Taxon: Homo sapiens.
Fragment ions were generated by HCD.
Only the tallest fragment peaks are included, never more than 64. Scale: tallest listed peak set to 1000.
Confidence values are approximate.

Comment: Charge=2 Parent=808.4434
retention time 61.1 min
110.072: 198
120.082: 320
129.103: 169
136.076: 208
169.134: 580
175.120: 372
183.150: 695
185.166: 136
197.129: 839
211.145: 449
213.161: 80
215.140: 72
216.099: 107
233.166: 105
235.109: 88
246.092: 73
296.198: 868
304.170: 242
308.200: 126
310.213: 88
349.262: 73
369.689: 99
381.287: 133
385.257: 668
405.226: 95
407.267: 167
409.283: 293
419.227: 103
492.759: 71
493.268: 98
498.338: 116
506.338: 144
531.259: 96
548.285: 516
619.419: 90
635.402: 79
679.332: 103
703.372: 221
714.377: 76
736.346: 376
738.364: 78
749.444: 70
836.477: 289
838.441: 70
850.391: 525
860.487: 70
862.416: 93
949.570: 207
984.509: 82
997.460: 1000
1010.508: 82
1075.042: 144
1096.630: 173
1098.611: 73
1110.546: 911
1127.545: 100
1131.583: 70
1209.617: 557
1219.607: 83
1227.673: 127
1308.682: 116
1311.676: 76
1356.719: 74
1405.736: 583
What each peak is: {"y1": 175.120, "y4": 548.285, "y5": 679.332, "y6": 736.346, "y7": 850.391, "y8": 997.460, "y9": 1110.546, "y10": 1209.617, "y11": 1308.682, "y12": 1405.736, "y12++": 703.372, "b2": 211.145, "b3": 308.200, "b4": 407.267, "b5": 506.338, "b6": 619.419, "y4-NH3": 531.259, "a2": 183.150, "int. PV-CO": 169.134, "int. VL-CO": 185.166, "int. PV": 197.129, "int. VL": 213.161, "int. PVV": 296.198, "int. LPV": 310.213, "int. LPVV": 409.283, "immonium F": 120.082}
Leading candidate: PLPVVLFNGMPFER, probability 99%
Mods: none | Elemental formula: C77H118N18O18S | Calculated mass: 1614.8592 Da | Precursor error: +8.1 ppm | Intensity explained: 68% | Taxon: Homo sapiens | Order taken from the database: P1-L2, P11-E13